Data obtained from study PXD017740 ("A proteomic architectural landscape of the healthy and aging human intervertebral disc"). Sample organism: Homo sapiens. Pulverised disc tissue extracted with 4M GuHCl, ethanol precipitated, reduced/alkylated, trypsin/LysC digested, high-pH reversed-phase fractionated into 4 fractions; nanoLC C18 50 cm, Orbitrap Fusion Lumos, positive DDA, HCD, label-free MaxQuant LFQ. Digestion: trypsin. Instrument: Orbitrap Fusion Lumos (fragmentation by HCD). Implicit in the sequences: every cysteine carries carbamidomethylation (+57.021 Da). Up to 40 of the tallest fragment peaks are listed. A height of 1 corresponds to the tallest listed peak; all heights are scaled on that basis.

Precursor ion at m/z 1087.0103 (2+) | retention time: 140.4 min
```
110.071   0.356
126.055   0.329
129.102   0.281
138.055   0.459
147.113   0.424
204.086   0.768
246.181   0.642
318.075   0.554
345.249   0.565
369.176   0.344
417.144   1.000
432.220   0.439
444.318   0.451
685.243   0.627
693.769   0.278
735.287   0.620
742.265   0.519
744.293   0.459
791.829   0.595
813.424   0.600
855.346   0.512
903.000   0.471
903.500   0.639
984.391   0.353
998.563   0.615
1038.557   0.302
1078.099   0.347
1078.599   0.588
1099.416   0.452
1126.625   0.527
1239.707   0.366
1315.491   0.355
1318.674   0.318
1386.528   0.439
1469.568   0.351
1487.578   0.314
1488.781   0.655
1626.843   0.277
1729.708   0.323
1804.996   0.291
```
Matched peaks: y1 at 147.113, y2 at 246.181, y3 at 345.249, y4 at 444.318, y12 at 1318.674, y14 at 1488.781, y15^2 at 813.424, b2 at 318.075, b3 at 417.144, b5 at 685.243, b6 at 742.265, b7 at 855.346, b8 at 984.391, b9 at 1099.416, b11 at 1315.491, b12 at 1386.528, b12^2 at 693.769, b13 at 1487.578, b13^2 at 744.293, b15 at 1729.708, y1-H2O at 129.102, b13-H2O at 1469.568, b13-H2O^2 at 735.287, b14-H2O^2 at 791.829, immonium H at 110.071
Candidate: (fo)-CEVMHGIEDSEATLEVVVK (tentative)
Precursor neutral mass: 2172.006 Da